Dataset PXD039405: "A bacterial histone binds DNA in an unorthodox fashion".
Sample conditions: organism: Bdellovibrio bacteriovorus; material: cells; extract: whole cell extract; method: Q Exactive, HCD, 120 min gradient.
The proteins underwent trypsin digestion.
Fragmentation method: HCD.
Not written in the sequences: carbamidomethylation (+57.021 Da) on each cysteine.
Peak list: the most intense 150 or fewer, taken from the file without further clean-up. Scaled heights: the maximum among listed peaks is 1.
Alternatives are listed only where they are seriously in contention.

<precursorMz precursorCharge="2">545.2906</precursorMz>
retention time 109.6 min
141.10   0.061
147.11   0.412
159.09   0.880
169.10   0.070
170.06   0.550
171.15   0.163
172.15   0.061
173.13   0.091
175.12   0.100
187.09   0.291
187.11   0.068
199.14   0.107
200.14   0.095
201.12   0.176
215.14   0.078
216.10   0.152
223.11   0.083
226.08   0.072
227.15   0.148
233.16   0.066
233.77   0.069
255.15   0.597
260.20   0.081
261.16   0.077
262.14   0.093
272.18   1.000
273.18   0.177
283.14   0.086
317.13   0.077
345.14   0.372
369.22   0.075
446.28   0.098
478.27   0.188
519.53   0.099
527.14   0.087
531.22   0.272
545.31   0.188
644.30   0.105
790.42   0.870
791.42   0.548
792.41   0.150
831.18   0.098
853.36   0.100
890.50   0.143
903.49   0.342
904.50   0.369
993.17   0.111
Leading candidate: WITNEWIK [high]
Modified residues: none
Precursor mass error: +1.1 ppm
Matched intensity: 56%
Bonds covered: 5 of 7
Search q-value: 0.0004
Fragment assignments: 147.11 is y1, 159.09 is immonium W, 215.14 is internal IT, 216.10 is internal TN, 260.20 is y2, 272.18 is a2, 273.18 is a2 13C, 345.14 is internal TNE, 446.28 is y3, 531.22 is internal TNEW, 644.30 is b5, 790.42 is y6, 791.42 is y6 13C, 903.49 is y7, 904.50 is y7 13C